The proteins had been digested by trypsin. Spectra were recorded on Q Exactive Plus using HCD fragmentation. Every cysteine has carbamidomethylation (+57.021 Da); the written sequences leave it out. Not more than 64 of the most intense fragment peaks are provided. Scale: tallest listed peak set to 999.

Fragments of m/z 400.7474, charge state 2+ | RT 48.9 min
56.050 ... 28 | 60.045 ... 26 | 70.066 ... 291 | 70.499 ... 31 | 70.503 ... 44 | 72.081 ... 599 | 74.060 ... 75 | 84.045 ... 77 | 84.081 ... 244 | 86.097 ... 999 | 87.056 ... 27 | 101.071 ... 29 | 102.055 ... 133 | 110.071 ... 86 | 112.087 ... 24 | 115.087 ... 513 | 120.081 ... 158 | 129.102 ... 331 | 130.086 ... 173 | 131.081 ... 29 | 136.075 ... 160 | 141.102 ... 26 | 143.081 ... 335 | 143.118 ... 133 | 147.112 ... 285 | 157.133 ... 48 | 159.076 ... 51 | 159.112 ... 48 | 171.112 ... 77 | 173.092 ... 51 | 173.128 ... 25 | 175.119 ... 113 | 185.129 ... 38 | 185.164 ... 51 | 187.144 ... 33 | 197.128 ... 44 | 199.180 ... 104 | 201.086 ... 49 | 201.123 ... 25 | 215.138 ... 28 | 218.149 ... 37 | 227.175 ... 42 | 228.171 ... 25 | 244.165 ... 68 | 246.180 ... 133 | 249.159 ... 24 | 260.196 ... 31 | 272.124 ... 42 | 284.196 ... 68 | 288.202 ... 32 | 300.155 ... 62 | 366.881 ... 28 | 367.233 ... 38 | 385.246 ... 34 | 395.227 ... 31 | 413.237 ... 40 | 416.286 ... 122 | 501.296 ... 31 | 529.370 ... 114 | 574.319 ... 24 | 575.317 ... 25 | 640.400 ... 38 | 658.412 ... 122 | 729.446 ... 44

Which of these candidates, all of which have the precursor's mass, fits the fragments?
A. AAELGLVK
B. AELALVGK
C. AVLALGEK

Best fit: A
Per candidate, the matched b and y ions number 8 for A, 5 for B and 4 for C.

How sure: near certain, 98%
Peak labels:
147.112	y1
246.180	y2
416.286	y4
529.370	y5
658.412	y6
729.446	y7
143.081	b2
272.124	b3
129.102	y1-H2O
130.086	y1-NH3
228.171	y2-H2O
640.400	y6-H2O
115.087	a2
143.118	internal-LG-CO
171.112	internal-LG
173.092	internal-AE-CO
201.086	internal-AE
284.196	internal-LGL
300.155	internal-ELG
413.237	internal-ELGL
72.081	immonium V
84.045	immonium E-H2O
84.081	immonium K-NH3
86.097	immonium L/I
102.055	immonium E